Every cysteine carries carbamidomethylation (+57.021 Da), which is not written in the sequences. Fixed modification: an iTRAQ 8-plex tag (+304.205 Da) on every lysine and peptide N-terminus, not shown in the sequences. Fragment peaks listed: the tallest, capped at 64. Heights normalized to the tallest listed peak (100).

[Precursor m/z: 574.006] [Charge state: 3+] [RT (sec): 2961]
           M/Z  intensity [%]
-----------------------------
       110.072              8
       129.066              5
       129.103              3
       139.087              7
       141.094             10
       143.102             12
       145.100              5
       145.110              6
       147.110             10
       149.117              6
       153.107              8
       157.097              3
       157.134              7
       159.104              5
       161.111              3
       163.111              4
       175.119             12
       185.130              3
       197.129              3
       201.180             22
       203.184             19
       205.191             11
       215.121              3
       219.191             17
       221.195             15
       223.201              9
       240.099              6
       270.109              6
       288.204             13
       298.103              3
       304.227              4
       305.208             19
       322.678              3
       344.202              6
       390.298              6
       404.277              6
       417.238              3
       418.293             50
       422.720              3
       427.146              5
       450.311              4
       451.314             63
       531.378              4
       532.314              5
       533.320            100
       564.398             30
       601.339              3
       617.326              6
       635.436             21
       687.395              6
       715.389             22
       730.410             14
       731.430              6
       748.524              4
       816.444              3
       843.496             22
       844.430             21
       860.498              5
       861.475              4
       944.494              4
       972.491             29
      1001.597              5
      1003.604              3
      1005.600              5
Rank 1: LDE[-18.0106]AEQLALK - low, 45%; alternatively LDE[-18.0106]AEQIALK - low, 45%
The I/L forms fit the peaks equally well.
Neutral mass: 1718.996 Da
Peak labels (top candidate):
* 451.314 = y1
* 564.398 = y2
* 635.436 = y3
* 748.524 = y4
* 418.293 = b1
* 533.320 = b2
* 715.389 = b4
* 844.430 = b5
* 972.491 = b6
* 390.298 = a1
* 687.395 = a4
* 944.494 = a6
* 860.498 = parent++
* 298.103 = internal-DE[-18.0106]A
* 427.146 = internal-DE[-18.0106]AE

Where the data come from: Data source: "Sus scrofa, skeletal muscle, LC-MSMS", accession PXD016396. In terms of species, the sample is from Sus scrofa domesticus. Recorded for this sample: run type: fraction series; strain: Duroc x Landrace x Large White crossbred; material: longissimus dorsi skeletal muscle; multiplexed diets: control (1.31% lysine), lysine deficiency (0.83% lysine), lysine rescue, pooled reference; fraction: 12. Enzymatic digestion was performed using trypsin. Acquisition: HCD on Orbitrap Fusion.